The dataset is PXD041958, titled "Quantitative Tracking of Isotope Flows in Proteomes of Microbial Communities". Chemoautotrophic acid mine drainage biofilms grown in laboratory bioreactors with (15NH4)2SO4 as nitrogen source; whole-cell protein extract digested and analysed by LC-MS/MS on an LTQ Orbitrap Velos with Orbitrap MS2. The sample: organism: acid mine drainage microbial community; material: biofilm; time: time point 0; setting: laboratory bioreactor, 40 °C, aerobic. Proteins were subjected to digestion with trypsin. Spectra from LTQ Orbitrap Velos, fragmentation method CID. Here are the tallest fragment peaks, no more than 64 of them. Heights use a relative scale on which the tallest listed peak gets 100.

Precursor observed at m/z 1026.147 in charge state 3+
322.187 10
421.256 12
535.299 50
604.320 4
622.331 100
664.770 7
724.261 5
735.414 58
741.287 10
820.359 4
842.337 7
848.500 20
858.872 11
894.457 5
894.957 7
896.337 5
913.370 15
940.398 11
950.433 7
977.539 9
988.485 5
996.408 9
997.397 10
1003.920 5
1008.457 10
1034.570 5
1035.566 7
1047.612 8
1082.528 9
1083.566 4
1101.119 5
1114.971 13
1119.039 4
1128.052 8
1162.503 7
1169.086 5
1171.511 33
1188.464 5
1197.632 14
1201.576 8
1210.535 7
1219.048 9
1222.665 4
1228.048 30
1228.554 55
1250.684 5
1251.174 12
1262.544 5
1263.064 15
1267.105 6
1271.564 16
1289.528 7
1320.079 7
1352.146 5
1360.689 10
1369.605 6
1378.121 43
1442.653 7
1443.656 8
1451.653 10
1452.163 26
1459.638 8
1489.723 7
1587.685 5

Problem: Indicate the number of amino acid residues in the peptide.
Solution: 27 residues.

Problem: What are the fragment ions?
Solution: {"322.187": "y2", "421.256": "y3", "535.299": "y4", "622.331": "y5", "735.414": "y6", "848.500": "y7", "977.539": "y8", "1034.570": "y9", "1197.632": "y10", "1360.689": "y11", "1489.723": "y12", "894.457": "y15^2+", "988.485": "y17^2+", "1082.528": "y19^2+", "741.287": "b6", "842.337": "b7", "913.370": "b8", "1289.528": "b12", "1459.638": "b14", "1587.685": "b15", "604.320": "y5-18", "724.261": "b6-17", "896.337": "b8-17", "996.408": "b9-18", "997.397": "b9-17", "894.957": "y15^2+ isotope"}

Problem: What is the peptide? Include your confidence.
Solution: QM[Oxidation]STNYTATSSTGLQEYYGEILSNVFR
How sure: confident

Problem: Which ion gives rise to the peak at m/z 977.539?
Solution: The m/z 977.539 peak is y8, meaning the last 8 residues (EILSNVFR), charge 1+.